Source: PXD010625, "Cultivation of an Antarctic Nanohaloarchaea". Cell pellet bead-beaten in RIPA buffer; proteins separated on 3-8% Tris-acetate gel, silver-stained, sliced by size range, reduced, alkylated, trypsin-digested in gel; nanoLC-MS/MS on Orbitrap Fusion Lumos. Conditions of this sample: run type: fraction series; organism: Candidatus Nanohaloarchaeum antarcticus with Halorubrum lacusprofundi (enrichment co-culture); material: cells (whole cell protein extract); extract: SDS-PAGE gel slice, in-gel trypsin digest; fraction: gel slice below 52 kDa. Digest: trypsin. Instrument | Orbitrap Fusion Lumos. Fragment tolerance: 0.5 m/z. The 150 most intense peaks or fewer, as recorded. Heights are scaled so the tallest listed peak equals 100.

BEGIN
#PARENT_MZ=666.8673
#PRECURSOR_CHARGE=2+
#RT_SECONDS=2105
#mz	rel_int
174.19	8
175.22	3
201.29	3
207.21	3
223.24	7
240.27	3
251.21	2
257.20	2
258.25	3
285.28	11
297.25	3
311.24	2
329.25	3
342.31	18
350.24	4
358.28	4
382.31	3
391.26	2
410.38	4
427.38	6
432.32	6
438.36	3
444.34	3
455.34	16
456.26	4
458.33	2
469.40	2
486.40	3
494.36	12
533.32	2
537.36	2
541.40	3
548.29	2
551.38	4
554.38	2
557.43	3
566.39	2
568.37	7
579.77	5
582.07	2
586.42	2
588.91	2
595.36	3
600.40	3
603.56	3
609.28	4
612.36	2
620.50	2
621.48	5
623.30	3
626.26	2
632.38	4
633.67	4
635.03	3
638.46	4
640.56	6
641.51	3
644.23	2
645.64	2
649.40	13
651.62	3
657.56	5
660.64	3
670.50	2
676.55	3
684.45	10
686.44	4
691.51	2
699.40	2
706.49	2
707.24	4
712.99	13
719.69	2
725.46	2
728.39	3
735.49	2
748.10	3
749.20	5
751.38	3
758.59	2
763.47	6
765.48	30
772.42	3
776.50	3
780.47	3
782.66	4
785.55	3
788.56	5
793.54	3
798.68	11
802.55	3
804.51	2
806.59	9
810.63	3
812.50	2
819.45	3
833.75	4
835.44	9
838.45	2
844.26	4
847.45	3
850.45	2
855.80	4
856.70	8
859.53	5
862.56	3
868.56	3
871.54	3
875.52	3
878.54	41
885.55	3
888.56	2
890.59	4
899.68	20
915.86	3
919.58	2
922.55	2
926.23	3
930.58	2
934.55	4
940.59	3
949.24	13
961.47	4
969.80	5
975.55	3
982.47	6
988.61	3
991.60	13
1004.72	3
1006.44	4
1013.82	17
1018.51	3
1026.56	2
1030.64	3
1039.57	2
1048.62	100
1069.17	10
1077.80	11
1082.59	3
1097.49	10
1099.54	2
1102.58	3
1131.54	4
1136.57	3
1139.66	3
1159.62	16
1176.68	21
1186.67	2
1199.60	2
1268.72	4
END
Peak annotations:
175.22 y1 +R
494.36 y4 +FAT
609.28 y5 +D
765.48 y7 +VG
878.54 y8 +L
991.60 y9 +L
1048.62 y10 +G
1176.68 y11 +Q
285.28 b2 +[Carbamidomethyl]-VQ
342.31 b3 +G
455.34 b4 +L
568.37 b5 +L
258.25 y2-H2O
329.25 y3-H2O
1030.64 y10-H2O
1159.62 y11-NH3
438.36 b4-NH3
551.38 b5-NH3
706.49 b7-H2O
257.20 a2
427.38 a4
649.40 y6-NH3 or b6-H2O
456.26 b4 13C
Rank 1: [Carbamidomethyl]-VQGLLVGDFATR
Reliability: highly likely, 85%
Could also be: another sequence or form (less likely, 15%)
Modified residues: carbamidomethylation on the N-terminus
Intensity explained: 40%
Neutral mass: 1331.720 Da
Stretches of unproven order: V6-G7, F9-T11